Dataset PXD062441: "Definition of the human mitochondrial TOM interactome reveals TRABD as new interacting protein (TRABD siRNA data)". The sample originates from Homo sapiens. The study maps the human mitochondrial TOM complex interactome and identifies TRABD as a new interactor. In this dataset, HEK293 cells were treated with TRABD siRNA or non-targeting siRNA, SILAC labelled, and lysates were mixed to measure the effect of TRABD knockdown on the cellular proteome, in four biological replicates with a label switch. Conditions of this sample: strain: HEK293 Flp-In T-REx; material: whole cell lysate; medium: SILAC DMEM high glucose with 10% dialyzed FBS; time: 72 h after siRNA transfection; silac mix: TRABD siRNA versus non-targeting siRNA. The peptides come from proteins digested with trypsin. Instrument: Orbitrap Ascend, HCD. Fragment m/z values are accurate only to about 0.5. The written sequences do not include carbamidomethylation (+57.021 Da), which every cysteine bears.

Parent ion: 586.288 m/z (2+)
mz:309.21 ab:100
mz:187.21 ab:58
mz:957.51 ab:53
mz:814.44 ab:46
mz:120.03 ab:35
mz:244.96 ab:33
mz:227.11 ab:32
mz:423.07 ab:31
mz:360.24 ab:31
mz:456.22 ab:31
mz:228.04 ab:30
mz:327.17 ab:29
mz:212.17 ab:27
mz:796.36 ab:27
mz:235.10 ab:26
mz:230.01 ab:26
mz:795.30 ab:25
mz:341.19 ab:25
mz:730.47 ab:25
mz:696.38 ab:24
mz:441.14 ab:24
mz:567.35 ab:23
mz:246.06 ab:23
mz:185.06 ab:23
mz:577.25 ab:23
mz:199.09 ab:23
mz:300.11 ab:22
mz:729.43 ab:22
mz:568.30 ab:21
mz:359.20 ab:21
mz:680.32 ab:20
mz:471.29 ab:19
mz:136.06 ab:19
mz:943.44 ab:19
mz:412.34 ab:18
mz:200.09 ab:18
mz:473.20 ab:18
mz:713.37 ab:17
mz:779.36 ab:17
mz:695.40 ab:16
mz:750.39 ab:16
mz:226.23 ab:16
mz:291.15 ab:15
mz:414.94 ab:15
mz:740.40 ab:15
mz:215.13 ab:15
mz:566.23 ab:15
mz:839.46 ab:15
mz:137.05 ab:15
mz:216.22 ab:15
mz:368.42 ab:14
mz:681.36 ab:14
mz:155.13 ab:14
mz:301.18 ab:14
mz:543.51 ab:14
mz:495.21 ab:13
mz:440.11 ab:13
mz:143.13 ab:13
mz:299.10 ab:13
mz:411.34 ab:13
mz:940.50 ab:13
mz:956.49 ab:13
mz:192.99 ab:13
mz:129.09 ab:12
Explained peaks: 155.13 (y1 +K(+8.01)) | 212.17 (y2 +G) | 309.21 (y3 +P) | 456.22 (y4 +F) | 713.37 (y6 +QE) | 814.44 (y7 +T) | 244.96 (b2 +ED) | 291.15 (y3-H2O) | 567.35 (y5-H2O) | 695.40 (y6-H2O) | 696.38 (y6-NH3) | 227.11 (b2-H2O) | 441.14 (b4-H2O) | 943.44 (b8-NH3) | 577.25 (precursor-H2O^2+) | 120.03 (Imm-F)
Top hit: EDITQEFPGK(+8.01) 99%
Formula: C45[13C]6H78N10[15N]2O19
Monoisotopic mass: 1170.5648 Da
Bonds covered: 7 of 9
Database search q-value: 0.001
Precursor neutral mass: 1170.561 Da